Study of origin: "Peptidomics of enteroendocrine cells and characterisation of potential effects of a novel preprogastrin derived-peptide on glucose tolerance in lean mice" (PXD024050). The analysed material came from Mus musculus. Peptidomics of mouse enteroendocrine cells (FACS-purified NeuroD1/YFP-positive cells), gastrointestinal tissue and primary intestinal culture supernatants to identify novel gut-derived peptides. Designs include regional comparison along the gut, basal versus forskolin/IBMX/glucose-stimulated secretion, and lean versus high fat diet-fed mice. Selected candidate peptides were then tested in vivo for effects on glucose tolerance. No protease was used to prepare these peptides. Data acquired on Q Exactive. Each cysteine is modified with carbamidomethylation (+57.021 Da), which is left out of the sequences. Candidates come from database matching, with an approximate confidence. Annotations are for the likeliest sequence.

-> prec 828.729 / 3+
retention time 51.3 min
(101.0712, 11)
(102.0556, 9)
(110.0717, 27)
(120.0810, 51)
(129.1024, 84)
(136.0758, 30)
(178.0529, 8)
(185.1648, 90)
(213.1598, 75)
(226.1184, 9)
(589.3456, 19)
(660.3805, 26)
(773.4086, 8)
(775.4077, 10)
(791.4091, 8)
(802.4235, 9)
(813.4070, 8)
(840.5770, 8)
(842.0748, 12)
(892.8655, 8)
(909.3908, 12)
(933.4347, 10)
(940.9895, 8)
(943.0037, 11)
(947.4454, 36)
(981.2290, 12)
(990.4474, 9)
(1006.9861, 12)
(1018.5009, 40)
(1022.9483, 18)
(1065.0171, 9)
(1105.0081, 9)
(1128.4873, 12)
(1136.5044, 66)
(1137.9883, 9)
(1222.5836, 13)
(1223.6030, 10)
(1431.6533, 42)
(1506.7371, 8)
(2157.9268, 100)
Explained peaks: {"589.35": "y(5)", "660.38": "y(6) +A", "775.41": "y(7) +D", "947.45": "y(9) +GD", "1018.50": "y(10) +A", "1222.58": "y(12) +GF", "1136.50": "y(22) 2+", "213.16": "b(2) +LV", "185.16": "a(2)", "120.08": "imm(F)"}
Suggested sequence: LVIDNGSGM(+15.99)CKAGFAGDDAPRAVF
Chance of being right: 90%
Not ruled out: n/a
Mods: oxidation on M9; Chemical formula: C106H166N30O35S2; Matched intensity: 44%; Bonds covered: 7 of 23; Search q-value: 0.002; From protein: Actin, cytoplasmic 2 (Actg1, P63260); Precursor neutral mass: 2483.165 Da; Order not fixed by the main ion series: L1-V2, I3-A12, G13-F14, G16-D17, P20-F24